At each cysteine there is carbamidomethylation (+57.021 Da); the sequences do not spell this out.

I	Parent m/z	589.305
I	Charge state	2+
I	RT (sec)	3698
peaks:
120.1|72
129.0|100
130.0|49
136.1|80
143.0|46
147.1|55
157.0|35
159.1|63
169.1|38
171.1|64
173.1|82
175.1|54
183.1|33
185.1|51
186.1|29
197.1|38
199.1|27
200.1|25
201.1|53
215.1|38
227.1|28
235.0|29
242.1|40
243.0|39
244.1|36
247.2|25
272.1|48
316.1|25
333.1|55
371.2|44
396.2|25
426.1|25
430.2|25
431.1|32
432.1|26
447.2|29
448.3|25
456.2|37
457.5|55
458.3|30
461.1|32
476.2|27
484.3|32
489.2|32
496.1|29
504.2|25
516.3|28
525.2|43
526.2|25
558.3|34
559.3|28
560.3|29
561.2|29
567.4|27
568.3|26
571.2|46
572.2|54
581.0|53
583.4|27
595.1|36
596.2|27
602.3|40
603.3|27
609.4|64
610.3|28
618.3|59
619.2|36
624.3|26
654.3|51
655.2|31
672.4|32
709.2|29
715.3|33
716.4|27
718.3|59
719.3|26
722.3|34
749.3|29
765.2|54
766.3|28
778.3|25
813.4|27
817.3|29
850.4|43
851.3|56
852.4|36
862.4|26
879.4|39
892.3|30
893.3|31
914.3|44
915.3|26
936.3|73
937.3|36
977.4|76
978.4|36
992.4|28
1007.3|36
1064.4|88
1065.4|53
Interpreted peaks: 147.1 = y1 +K | 333.1 = y2 +W | 618.3 = y5 +GEV | 765.2 = y6 +F | 879.4 = y7 +N | 936.3 = y8 +G | 1007.3 = y9 +A | 504.2 = y9^2+ | 1064.4 = y10 +G | 171.1 = b2 +LG | 242.1 = b3 +A | 560.3 = b6 +GNF | 129.0 = y1-H2O | 316.1 = y2-NH3 | 862.4 = y7-NH3 | 396.2 = b5-NH3 | 143.0 = a2 | 120.1 = immonium F | 159.1 = immonium W | 766.3 = y6 iso1 | 937.3 = y8 iso1 | 1065.4 = y10 iso1
Likeliest peptide: LGAGNFGEVWK (confidence 0.99)
Formula: C55H80N14O15; Intensity explained: 28%; Backbone bonds with an ion: 8 of 10; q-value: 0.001; Taxon: Exaiptasia diaphana; Neutral mass: 1176.595 Da; Residues whose order the peaks leave open: G7-V9

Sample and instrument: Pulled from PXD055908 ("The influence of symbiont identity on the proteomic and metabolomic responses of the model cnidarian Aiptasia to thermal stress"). Organism of origin: Exaiptasia diaphana. Conditions of this sample: material: host tissue fraction (symbionts removed). Proteins were digested with trypsin. Fragment spectra were generated by HCD and measured on Orbitrap Fusion Lumos. Fragment tolerance: 0.5 m/z.